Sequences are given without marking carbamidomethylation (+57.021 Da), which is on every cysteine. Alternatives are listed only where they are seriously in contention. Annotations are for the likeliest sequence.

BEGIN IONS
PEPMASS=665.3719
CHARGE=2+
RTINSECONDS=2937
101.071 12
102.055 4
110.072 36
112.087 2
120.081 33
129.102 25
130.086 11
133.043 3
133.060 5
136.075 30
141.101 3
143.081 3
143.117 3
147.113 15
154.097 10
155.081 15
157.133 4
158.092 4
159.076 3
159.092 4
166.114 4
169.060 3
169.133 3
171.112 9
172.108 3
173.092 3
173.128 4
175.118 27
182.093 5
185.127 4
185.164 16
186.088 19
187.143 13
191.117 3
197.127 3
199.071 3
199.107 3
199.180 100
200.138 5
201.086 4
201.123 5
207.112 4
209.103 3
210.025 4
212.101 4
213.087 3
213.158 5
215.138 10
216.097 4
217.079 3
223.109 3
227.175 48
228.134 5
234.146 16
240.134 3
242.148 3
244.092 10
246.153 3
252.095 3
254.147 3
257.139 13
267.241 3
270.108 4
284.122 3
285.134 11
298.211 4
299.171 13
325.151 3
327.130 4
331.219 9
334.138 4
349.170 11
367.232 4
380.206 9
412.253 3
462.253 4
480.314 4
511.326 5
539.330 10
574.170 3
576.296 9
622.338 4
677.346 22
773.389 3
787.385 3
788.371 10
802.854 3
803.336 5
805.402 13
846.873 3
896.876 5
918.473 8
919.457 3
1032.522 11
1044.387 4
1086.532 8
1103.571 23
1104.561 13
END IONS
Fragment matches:
y1 +K 147.113
y2 +S 234.146
y3 +D 349.170
y4 +I 462.253
y5 +N 576.296
y6 +T 677.346
y7 +Q 805.402
y8 +L 918.473
y9 +N 1032.522
y10 +A 1103.571
b2 +LI 227.175
b3 +A 298.211
b4 +N 412.253
y1-H2O 129.102
y1-NH3 130.086
y7-H2O 787.385
y7-NH3 788.371
y10-NH3 1086.532
a2 199.180
int. IAN 299.171
immonium Q 101.071
First choice: LIANLQTNIDSK
Estimated probability: 99%
Modified residues: none; Share of listed intensity explained: 42%; Bond coverage: 10 of 11; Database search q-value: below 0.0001; Source protein: Uncharacterized protein (PANT1444_LOCUS2509, A0A7S0HBH7); Location: 128-139; Protein's organism: Phaeocystis antarctica; Stretches of unproven order: none

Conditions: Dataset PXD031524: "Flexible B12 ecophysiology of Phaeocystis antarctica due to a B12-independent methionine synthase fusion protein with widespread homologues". Source organism: Phaeocystis antarctica. The digesting enzyme was trypsin. The data come from Q Exactive.